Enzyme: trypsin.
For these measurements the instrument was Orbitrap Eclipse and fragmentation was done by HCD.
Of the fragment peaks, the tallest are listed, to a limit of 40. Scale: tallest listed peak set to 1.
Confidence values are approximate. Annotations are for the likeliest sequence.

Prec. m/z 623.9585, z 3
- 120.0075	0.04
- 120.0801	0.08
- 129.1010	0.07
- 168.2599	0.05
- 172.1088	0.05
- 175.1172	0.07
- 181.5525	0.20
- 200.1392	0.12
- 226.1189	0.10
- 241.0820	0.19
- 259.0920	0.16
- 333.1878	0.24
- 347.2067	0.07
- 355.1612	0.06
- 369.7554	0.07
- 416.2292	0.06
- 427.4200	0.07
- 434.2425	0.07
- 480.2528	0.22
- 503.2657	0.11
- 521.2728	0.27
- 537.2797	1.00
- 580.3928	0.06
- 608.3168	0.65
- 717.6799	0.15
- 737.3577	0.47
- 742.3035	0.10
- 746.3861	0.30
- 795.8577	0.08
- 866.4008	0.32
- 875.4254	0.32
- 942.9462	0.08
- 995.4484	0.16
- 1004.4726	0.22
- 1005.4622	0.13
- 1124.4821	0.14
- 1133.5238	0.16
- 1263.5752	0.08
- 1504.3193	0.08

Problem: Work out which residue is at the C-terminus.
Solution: Arginine, i.e. R.

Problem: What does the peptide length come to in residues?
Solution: 17 residues.

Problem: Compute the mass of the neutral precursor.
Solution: 1868.854 Da, where the mass equals 3 times (m/z − 1.00728).

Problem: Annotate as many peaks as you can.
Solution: y1 +R (175.1172) | y3 +TG (333.1878) | y4 +F (480.2528) | y5 +G (537.2797) | y6 +A (608.3168) | y7 +E (737.3577) | y8 +E (866.4008) | y9 +E (995.4484) | y10 +E (1124.4821) | b2 +KA (200.1392) | b3 +F (347.2067) | b4 +S (434.2425) | b5 +S (521.2728) | b7 +PQ (746.3861) | b8 +E (875.4254) | b9 +E (1004.4726) | b10 +E (1133.5238) | b4-H2O (416.2292) | b5-H2O (503.2657) | int(PQ) (226.1189) | int(EE-H2O) (241.0820) | int(EE) (259.0920) | int(PQE) (355.1612) | F immonium (120.0801)

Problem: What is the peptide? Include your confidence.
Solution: {"KAFSSPQEEEEAGFTGR": "very high, 99%"}

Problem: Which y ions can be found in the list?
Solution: y1, y3, y4, y5, y6, y7, y8, y9 and y10.

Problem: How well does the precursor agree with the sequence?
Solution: With a calculated m/z of 623.9586, the error comes to -0.2 ppm.

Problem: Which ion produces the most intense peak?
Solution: The peak at m/z 537.2797 belongs to y5, i.e. the last 5 residues (GFTGR), charge 1+.

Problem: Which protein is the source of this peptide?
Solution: Elongin-A (ELOA, Q14241), residues 512 to 528.